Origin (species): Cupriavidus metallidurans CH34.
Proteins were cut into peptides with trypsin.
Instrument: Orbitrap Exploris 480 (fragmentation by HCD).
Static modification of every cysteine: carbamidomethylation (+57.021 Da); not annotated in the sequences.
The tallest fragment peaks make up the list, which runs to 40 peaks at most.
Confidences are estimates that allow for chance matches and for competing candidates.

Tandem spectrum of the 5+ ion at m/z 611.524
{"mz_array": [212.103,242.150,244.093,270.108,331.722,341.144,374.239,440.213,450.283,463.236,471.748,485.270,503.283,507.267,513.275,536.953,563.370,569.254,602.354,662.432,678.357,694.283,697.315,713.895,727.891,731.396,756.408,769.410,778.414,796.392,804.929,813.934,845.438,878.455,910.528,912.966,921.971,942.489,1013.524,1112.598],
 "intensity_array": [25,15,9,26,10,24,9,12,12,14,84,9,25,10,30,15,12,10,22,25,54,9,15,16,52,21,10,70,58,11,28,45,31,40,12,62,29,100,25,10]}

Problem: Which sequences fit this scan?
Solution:
  KLAHIVPNHETDVTAESVVAPNEVEQVK: confident

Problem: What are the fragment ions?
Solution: 212.103 [int. PN], 244.093 [int. NE], 331.722 [b6²⁺], 341.144 [int. PNE], 374.239 [y3], 440.213 [int. PNEV], 450.283 [b4], 463.236 [y8-NH3²⁺], 471.748 [y8²⁺], 485.270 [y4-H2O], 503.283 [y4], 507.267 [y9²⁺], 563.370 [b5], 569.254 [int. PNEVE], 602.354 [y5], 662.432 [b6], 678.357 [b12²⁺], 694.283 [int. PNHETD], 697.315 [int. PNEVEQ], 727.891 [b13²⁺], 731.396 [y6], 769.410 [b14-H2O²⁺], 778.414 [b14²⁺], 804.929 [b15-H2O²⁺], 813.934 [b15²⁺], 845.438 [y7], 878.455 [b16²⁺], 912.966 [b17-H2O²⁺], 921.971 [b17²⁺], 942.489 [y8], 1013.524 [y9], 1112.598 [y10]

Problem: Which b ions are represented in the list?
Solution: b4, b5, b6, b12, b13, b14, b15, b16 and b17.

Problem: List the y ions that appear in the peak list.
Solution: y3, y4, y5, y6, y7, y8, y9 and y10.

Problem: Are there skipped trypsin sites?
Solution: The chain stayed uncut after K1, which makes 1.

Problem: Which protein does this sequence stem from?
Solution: Phosphoribosylaminoimidazole-succinocarboxamide synthase (purC, Q1LR36), residues 68 to 95.